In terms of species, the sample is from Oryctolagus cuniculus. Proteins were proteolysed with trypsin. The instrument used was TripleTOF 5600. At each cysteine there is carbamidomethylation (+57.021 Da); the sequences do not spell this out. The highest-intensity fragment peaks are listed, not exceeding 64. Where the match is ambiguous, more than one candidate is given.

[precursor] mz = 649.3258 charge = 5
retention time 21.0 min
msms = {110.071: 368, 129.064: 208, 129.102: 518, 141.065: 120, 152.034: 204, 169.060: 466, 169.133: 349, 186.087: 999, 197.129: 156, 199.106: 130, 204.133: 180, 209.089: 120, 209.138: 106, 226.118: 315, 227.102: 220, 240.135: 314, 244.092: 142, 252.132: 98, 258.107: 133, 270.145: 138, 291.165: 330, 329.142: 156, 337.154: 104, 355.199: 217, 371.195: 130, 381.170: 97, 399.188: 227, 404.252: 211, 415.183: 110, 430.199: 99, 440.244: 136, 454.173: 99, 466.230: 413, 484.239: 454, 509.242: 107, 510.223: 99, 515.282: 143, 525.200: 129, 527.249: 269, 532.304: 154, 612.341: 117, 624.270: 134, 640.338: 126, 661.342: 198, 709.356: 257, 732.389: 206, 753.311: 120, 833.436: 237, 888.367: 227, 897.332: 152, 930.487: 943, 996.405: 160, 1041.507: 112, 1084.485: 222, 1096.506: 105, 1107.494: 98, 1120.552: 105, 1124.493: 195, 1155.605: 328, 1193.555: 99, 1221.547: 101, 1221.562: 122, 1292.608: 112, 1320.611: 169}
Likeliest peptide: GQVPVKDQEASNDHVPEKEPQPTAEQLSGK
Confidence: 0.90
Modifications: none | Matched intensity: 51% | Cleavages seen: 10 of 29 | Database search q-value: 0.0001 | Species: Oryctolagus cuniculus | Order not fixed by the main ion series: G1-Q2, V3-E19, P20-Q21, G29-K30
Peak annotations:
204.133	y2
291.165	y3
404.252	y4
532.304	y5
661.342	y6
732.389	y7
833.436	y8
930.487	y9
1155.605	y11
186.087	b2
129.102	y1-H2O
515.282	y5-NH3
1041.507	y10-NH3
169.060	b2-NH3
252.132	internal PTA-H2O
270.145	internal PTA
329.142	internal QEA
355.199	internal PEK
399.188	internal PTAE
484.239	internal PEKE
527.249	internal PTAEQ
110.071	imm H